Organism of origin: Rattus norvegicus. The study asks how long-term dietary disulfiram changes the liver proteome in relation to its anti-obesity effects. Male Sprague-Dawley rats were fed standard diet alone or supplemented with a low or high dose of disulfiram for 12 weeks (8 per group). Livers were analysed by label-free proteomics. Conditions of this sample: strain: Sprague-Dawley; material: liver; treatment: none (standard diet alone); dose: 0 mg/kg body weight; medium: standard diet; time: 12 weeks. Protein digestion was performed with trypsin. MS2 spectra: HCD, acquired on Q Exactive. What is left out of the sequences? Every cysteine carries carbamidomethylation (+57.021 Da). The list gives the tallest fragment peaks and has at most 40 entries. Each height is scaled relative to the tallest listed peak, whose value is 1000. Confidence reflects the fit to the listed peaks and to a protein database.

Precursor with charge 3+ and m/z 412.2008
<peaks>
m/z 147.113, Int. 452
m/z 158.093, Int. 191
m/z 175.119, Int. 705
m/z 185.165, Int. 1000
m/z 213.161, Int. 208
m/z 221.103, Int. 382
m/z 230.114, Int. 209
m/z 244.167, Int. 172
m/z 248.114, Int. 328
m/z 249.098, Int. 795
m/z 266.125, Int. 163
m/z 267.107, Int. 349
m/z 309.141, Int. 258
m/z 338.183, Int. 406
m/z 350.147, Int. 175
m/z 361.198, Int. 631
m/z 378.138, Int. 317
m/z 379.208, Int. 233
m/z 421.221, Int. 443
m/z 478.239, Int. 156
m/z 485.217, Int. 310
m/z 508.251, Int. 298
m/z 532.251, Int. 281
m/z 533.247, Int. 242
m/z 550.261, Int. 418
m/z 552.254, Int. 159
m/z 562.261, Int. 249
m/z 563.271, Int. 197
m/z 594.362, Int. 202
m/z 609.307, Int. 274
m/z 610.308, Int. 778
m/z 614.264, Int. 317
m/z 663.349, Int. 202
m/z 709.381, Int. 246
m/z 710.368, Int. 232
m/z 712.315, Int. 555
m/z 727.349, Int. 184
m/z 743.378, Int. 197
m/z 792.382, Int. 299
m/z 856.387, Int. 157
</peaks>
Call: LQHEIEM[Oxidation]YR, 0.99
Elemental formula: C53H83N15O17S
Mass error: -0.5 ppm
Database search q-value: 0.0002
Source protein: Fatty-acid amide hydrolase 1 (Faah, P97612)
Observed mass: 1233.581 Da
Fragment ions: 175.119 -> y1 | 338.183 -> y2 | 485.217 -> y3 | 614.264 -> y4 | 727.349 -> y5 | 856.387 -> y6 | 379.208 -> b3 | 508.251 -> b4 | 158.093 -> y1-17 | 421.221 -> y3-64 | 550.261 -> y4-64 | 663.349 -> y5-64 | 552.254 -> y8-18(2+) | 361.198 -> b3-18